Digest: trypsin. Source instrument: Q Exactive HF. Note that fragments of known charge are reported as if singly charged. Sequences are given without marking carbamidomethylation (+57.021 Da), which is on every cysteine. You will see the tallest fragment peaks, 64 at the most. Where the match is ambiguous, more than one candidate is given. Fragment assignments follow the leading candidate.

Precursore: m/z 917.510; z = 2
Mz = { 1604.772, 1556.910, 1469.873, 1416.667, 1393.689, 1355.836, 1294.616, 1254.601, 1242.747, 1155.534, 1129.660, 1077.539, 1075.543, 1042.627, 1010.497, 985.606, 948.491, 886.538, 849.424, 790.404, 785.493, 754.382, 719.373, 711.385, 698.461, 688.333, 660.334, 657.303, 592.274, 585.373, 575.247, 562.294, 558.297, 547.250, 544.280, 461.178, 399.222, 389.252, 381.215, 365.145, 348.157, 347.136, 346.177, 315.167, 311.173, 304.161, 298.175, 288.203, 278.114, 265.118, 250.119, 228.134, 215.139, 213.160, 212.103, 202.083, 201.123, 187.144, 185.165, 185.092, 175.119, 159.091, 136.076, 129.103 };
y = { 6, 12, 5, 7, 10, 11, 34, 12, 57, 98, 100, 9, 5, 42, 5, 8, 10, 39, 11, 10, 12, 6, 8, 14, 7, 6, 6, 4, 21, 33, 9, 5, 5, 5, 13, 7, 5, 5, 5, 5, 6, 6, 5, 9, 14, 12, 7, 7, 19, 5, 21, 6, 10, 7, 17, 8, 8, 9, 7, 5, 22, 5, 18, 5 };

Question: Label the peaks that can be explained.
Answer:
- immonium Y, 136.076
- y1, 175.119
- internal TL-CO, 187.144
- internal LS, 201.123
- internal SN, 202.083
- internal TL, 215.139
- internal NL, 228.134
- a2, 250.119
- b2, 278.114
- y2, 288.203
- internal SLP, 298.175
- internal SNL, 315.167
- b3-H2O, 347.136
- b3, 365.145
- y3, 389.252
- internal TSLP, 399.222
- b4-H2O, 461.178
- b5-NH3, 575.247
- y5, 585.373
- b5, 592.274
- b6-NH3, 688.333
- y6, 698.461
- y7, 785.493
- y8, 886.538
- y9, 985.606
- y10, 1042.627
- y11, 1129.660
- y12, 1242.747
- y13, 1355.836
- y14, 1469.873
- y15, 1556.910

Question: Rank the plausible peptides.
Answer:
#1 NYSNLLSGVTSLPVTLR (0.99)

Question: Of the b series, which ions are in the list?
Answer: b2, b3 and b5.

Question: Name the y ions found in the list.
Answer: y1, y2, y3, y5, y6, y7, y8, y9, y10, y11, y12, y13, y14 and y15.

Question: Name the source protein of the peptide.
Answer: Steroid C26-monooxygenase (SRIMR7_12760, A0ABY3YYF0), residues 392 to 408; the same sequence is also encoded elsewhere (other genes: 1).